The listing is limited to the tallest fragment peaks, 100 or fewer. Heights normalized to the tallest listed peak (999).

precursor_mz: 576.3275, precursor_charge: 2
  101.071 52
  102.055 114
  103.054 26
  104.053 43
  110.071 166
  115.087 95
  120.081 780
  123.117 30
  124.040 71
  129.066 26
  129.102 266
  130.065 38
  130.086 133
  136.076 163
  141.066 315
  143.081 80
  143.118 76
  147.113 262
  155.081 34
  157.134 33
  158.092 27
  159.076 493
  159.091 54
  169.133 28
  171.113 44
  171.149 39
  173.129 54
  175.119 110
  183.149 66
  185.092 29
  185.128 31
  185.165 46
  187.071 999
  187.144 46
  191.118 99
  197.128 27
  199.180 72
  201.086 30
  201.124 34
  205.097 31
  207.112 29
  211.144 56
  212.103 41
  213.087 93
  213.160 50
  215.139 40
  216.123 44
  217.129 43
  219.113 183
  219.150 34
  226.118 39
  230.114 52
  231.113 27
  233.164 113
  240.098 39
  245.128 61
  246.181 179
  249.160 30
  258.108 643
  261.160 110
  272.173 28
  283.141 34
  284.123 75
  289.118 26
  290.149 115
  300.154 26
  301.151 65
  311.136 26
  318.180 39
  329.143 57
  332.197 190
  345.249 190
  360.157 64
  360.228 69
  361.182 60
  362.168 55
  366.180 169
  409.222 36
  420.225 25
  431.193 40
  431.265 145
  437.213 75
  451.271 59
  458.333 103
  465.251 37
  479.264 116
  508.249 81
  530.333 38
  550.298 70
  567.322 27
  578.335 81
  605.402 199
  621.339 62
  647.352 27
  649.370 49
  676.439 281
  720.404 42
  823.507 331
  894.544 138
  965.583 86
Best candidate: GEAAFAFIVVK (high)
Modifications: none
Calculated mass: 1150.6386 Da
Precursor error: +1.6 ppm
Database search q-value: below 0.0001
Taxon: Homo sapiens
Fragment ions:
187.071: b2
120.081: immonium F
258.108: b3
159.076: a2
823.507: y7
676.439: y6
129.102: y1-H2O
147.113: y1
605.402: y5
345.249: y3
332.197: internal AFI
219.113: internal AF
246.181: y2
366.180: internal FAF
431.265: internal AFIV
894.544: y8
130.086: y1-NH3
479.264: internal FAFI
290.149: internal AAF
102.055: immonium E
233.164: internal FI-CO
261.160: internal FI
458.333: y4
191.118: internal AF-CO
115.087: internal AA-CO
965.583: y9
143.081: internal AA
360.228: internal FIV
301.151: a4
329.143: b4
230.114: a3
213.160: internal IV
185.165: internal IV-CO
240.098: b3-H2O
201.086: internal EA
567.322: p-H2O^2
311.136: b4-H2O

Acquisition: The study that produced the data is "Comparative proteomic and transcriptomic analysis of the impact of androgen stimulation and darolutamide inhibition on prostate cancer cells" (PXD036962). The material is from Homo sapiens. Conditions of this sample: strain: VCaP; material: prostate cancer cell line. The digestion used trypsin. Run on Q Exactive Plus, fragmented with HCD.